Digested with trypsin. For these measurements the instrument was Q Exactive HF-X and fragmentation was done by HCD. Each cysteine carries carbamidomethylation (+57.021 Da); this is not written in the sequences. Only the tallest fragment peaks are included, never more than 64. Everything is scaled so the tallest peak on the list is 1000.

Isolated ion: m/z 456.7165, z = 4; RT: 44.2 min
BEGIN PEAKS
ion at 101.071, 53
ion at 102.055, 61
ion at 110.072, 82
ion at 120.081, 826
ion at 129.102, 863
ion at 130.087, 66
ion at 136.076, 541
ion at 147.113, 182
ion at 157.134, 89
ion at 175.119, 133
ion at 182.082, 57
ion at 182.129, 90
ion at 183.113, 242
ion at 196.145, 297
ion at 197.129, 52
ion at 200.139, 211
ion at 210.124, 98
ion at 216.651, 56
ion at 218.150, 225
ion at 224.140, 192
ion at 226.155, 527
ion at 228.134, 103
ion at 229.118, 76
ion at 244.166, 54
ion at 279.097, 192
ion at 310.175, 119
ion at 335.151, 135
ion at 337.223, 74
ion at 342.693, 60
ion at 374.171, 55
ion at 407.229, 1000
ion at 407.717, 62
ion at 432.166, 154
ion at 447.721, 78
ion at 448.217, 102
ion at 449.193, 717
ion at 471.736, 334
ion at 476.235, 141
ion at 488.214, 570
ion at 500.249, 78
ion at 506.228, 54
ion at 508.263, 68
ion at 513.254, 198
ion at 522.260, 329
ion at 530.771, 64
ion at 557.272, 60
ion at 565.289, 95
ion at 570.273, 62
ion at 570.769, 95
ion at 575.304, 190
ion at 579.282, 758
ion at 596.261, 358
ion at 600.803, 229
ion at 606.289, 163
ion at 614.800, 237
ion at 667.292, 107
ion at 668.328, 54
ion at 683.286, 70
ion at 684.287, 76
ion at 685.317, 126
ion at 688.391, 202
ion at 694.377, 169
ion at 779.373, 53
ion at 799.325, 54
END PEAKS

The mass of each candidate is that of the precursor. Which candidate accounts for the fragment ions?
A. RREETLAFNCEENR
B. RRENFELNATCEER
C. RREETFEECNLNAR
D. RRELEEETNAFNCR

The answer is D.

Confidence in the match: 0.99
Explained peaks:
ion	m/z
imm(E)	102.06
imm(F)	120.08
y1	175.12
y2	335.15
b5 2+	342.69
y3-NH3	432.17
y3	449.19
b7 2+	471.74
b8-H2O 2+	513.25
b8 2+	522.26
b9-H2O 2+	570.27
b9-NH3 2+	570.77
b9 2+	579.28
y4	596.26
b10-NH3 2+	606.29
b10 2+	614.80
y5	667.29
y11-NH3 2+	683.29